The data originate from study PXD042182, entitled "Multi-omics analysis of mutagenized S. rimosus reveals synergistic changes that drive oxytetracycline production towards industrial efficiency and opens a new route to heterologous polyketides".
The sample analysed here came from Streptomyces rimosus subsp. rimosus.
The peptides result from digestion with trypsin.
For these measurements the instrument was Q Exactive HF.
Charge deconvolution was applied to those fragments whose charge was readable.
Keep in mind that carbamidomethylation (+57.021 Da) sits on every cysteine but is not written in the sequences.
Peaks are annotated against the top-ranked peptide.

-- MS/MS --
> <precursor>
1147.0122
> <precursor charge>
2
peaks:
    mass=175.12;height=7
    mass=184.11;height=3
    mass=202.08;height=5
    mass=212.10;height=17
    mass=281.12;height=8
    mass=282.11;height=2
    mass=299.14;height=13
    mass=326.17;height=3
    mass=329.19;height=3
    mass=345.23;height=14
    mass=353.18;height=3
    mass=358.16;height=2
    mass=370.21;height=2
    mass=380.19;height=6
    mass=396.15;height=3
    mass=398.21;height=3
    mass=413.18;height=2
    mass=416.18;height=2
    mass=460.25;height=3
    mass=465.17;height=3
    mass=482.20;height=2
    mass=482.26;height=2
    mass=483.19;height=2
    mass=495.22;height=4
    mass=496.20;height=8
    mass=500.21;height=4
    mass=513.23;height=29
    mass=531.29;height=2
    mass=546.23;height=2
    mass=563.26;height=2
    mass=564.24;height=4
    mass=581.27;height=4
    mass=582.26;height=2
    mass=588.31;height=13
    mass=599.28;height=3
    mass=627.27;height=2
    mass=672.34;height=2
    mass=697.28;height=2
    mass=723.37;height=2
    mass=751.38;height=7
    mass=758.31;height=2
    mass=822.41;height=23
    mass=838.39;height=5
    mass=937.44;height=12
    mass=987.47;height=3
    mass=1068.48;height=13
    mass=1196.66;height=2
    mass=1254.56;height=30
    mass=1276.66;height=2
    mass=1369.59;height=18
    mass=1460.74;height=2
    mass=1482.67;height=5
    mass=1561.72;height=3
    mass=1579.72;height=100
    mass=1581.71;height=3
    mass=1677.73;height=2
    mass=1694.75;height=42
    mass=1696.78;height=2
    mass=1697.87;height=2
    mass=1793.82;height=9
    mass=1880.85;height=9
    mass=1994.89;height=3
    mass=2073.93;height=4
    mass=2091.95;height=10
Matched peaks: 175.12: y1 +R, 345.23: y3 +AV, 460.25: y4 +D, 531.29: y5 +A, 588.31: y6 +G, 751.38: y7 +Y, 822.41: y8 +A, 937.44: y9 +D, 1068.48: y10 +M, 1254.56: y11 +W, 1369.59: y12 +D, 1482.67: y13 +L, 1579.72: y14 +P, 1694.75: y15 +D, 1793.82: y16 +V, 1880.85: y17 +S, 1994.89: y18 +N, 2091.95: y19 +P, 202.08: b2 +SN, 299.14: b3 +P, 413.18: b4 +N, 500.21: b5 +S, 599.28: b6 +V, 1561.72: y14-H2O, 1677.73: y15-NH3, 2073.93: y19-H2O, 281.12: b3-H2O, 282.11: b3-NH3, 396.15: b4-NH3, 482.20: b5-H2O, 483.19: b5-NH3, 581.27: b6-H2O, 582.26: b6-NH3, 697.28: b7-NH3, 184.11: internal NP-CO, 212.10: internal NP, 326.17: internal DPL, 398.21: internal PNSV, 416.18: internal NSVD, 513.23: internal PNSVD
Possible identities:
  SNPNSVDPLDWMDAYGADAVR [almost certain]
Modified residues: none
Elemental formula: C98H145N27O35S
Calculated mass: 2292.0117 Da
Explained intensity: 86%
Cleavages seen: 18 of 20
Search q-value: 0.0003
Taxon: Streptomyces rimosus
Precursor neutral mass: 2292.010 Da
Residues the ladder does not order: S1-N2, A19-V20